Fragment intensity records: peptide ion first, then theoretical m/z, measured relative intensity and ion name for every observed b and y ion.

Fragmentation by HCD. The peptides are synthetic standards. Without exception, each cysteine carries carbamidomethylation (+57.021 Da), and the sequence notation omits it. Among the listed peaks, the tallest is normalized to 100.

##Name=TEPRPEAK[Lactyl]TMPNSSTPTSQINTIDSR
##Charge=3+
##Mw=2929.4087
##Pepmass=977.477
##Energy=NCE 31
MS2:
175.119 [14.3] "y1";
231.098 [12.4] "b2";
262.151 [47.7] "y2";
296.158 [2.6] "y5^2";
377.178 [4.6] "y3";
484.251 [2.5] "b4";
490.262 [11.2] "y4";
491.254 [6.0] "b8^2";
517.267 [2.1] "y9^2";
541.777 [18.7] "b9^2";
591.310 [25.1] "y5";
616.318 [37.4] "y11^2";
655.824 [8.3] "b11^2";
666.841 [7.3] "y12^2";
705.353 [56.2] "y6";
710.347 [4.5] "b6";
710.357 [4.5] "y13^2";
753.873 [4.4] "y14^2";
756.362 [10.5] "b13^2";
781.384 [2.6] "b7";
818.437 [20.1] "y7";
850.401 [6.1] "b15^2";
859.421 [4.4] "y16^2";
924.941 [1.7] "y17^2";
946.495 [4.6] "y8";
981.500 [12.8] "b8";
1033.527 [8.8] "y9";
1075.523 [1.7] "y19^2";
1082.548 [11.9] "b9";
1134.575 [4.6] "y10";
1170.560 [23.7] "b21^2";
1213.588 [89.7] "b10";
1231.628 [100.0] "y11";
1332.675 [6.1] "y12";
1419.707 [5.0] "y13";
1424.684 [9.0] "b12";
1506.740 [1.7] "y14";
1511.716 [2.6] "b13";
1620.782 [3.2] "y15";
1699.796 [5.3] "b15"

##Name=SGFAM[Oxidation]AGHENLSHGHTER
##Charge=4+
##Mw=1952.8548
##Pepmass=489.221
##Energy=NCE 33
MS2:
145.061 [53.9] "b2";
175.119 [79.8] "y1";
368.678 [42.7] "y6^2";
405.209 [26.1] "y3";
458.548 [42.5] "y12^3";
468.736 [31.4] "y8^2";
482.227 [37.0] "y13^3";
531.239 [33.7] "y14^3";
554.918 [87.7] "y15^3";
590.279 [50.6] "y10^2";
599.290 [100.0] "y5";
658.808 [30.4] "y11^2";
687.319 [76.6] "y12^2";
722.837 [99.2] "y13^2";
736.349 [38.3] "y6";
823.381 [47.7] "y7";
1050.508 [41.2] "y9"

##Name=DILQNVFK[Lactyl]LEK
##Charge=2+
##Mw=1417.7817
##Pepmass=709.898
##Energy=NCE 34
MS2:
147.113 [17.4] "y1";
229.118 [100.0] "b2";
276.155 [15.1] "y2";
342.202 [18.4] "b3";
368.716 [1.2] "y5^2";
389.239 [35.6] "y3";
418.250 [1.2] "y6^2";
470.261 [2.5] "b4";
584.304 [5.5] "b5";
589.356 [44.1] "y4";
683.372 [6.3] "b6";
736.424 [77.9] "y5";
835.492 [34.6] "y6";
949.535 [99.0] "y7";
1077.594 [42.3] "y8";
1190.678 [28.6] "y9"

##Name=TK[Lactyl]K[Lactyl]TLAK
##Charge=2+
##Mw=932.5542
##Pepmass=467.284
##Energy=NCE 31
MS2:
147.113 [40.7] "y1";
218.150 [24.2] "y2";
302.171 [35.2] "b2";
316.703 [0.7] "y5^2";
331.234 [12.0] "y3";
394.232 [21.3] "b6^2";
416.761 [17.7] "y6^2";
432.282 [22.9] "y4";
502.287 [14.6] "b3";
603.335 [9.7] "b4";
632.398 [100.0] "y5";
716.419 [0.4] "b5";
787.456 [31.1] "b6";
832.514 [21.1] "y6"

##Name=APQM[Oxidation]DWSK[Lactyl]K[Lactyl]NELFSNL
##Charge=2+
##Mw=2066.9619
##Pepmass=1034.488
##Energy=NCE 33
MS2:
169.097 [6.4] "b2";
246.145 [29.6] "y2";
297.156 [8.4] "b3";
333.177 [15.3] "y3";
480.245 [5.9] "y4";
559.218 [21.1] "b5";
673.806 [5.3] "b10^2";
738.327 [100.0] "b11^2";
745.297 [28.2] "b6";
832.329 [10.3] "b7";
1032.446 [51.5] "b8";
1232.562 [39.8] "b9";
1346.604 [8.0] "b10";
1475.647 [25.0] "b11"

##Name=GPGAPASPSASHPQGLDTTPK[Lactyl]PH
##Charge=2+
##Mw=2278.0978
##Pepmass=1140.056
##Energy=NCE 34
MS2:
155.081 [7.4] "b2";
156.077 [32.5] "y1";
212.103 [5.8] "b3";
253.130 [100.0] "y2";
283.140 [5.7] "b4";
538.262 [4.6] "b7";
550.298 [20.2] "y4";
651.346 [7.3] "y5";
1017.475 [17.4] "b12";
1262.638 [18.7] "y11"

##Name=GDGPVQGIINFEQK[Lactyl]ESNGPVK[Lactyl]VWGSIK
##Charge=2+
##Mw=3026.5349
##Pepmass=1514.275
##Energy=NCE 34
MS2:
147.113 [16.6] "y1";
260.197 [9.5] "y2";
327.130 [9.9] "b4";
347.229 [11.7] "y3";
404.250 [46.5] "y4";
426.198 [16.5] "b5";
554.257 [9.0] "b6";
590.330 [100.0] "y5";
611.278 [9.7] "b7";
689.398 [40.0] "y6";
724.362 [21.9] "b8";
837.446 [7.7] "b9";
889.514 [22.8] "y7";
951.489 [6.6] "b10";
1085.635 [18.4] "y9";
1142.657 [33.6] "y10";
1256.700 [10.2] "y11";
1343.732 [21.0] "y12";
1472.774 [12.6] "y13"

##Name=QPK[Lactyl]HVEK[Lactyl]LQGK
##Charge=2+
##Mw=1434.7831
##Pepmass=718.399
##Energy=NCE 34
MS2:
147.113 [48.0] "y1";
204.134 [100.0] "y2";
332.193 [26.1] "y3";
445.277 [24.0] "y4";
505.785 [17.5] "y8^2";
645.346 [27.9] "b10^2";
645.393 [24.8] "y5";
654.370 [23.9] "y10^2";
774.436 [18.5] "y6";
791.405 [23.0] "b6";
873.504 [31.7] "y7";
1010.563 [28.5] "y8";
1104.605 [14.6] "b8"

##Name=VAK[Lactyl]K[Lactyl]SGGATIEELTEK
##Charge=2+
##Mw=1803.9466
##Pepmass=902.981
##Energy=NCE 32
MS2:
147.113 [12.5] "y1";
171.113 [11.9] "b2";
276.155 [7.0] "y2";
371.229 [100.0] "b3";
377.203 [21.1] "y3";
490.287 [14.6] "y4";
571.345 [16.6] "b4";
574.296 [4.3] "y11^2";
593.819 [4.1] "b11^2";
619.330 [10.5] "y5";
658.377 [6.9] "b5";
715.398 [0.8] "b6";
748.372 [13.3] "y6";
772.420 [2.0] "b7";
817.928 [9.4] "y14^2";
843.457 [4.2] "b8";
861.456 [14.6] "y7";
944.505 [2.7] "b9";
962.504 [9.1] "y8";
1033.541 [7.2] "y9";
1057.589 [0.3] "b10";
1090.563 [9.0] "y10";
1147.584 [26.1] "y11";
1186.631 [2.1] "b11";
1234.616 [68.4] "y12";
1315.674 [0.5] "b12";
1434.732 [29.2] "y13";
1634.848 [0.8] "y14";
1705.885 [0.8] "y15"

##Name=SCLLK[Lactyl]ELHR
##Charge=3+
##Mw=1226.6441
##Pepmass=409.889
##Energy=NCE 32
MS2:
156.593 [6.0] "y2^2";
175.119 [100.0] "y1";
213.135 [21.5] "y3^2";
248.070 [1.4] "b2";
277.656 [6.0] "y4^2";
312.178 [13.9] "y2";
377.714 [78.7] "y5^2";
425.262 [23.0] "y3";
434.256 [80.2] "y6^2";
490.798 [59.4] "y7^2";
554.305 [83.3] "y4";
754.421 [88.5] "y5";
867.505 [27.6] "y6";
916.481 [1.5] "b7"

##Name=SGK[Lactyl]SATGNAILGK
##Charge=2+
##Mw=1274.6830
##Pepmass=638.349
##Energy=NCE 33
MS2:
145.061 [9.0] "b2";
147.113 [78.5] "y1";
204.134 [38.8] "y2";
317.218 [36.9] "y3";
345.177 [95.0] "b3";
430.302 [17.3] "y4";
432.209 [13.9] "b4";
565.296 [16.4] "b12^2";
773.452 [34.8] "y8";
844.489 [50.8] "y9";
931.521 [100.0] "y10"

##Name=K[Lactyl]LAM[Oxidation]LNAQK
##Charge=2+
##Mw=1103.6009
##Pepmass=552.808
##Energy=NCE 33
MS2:
147.113 [77.1] "y1";
314.207 [42.6] "b2";
346.208 [13.7] "y3";
385.245 [43.8] "b3";
460.251 [17.2] "y4";
573.336 [21.5] "y5";
720.371 [37.2] "y6";
791.408 [100.0] "y7";
904.492 [33.6] "y8";
958.503 [27.2] "b8"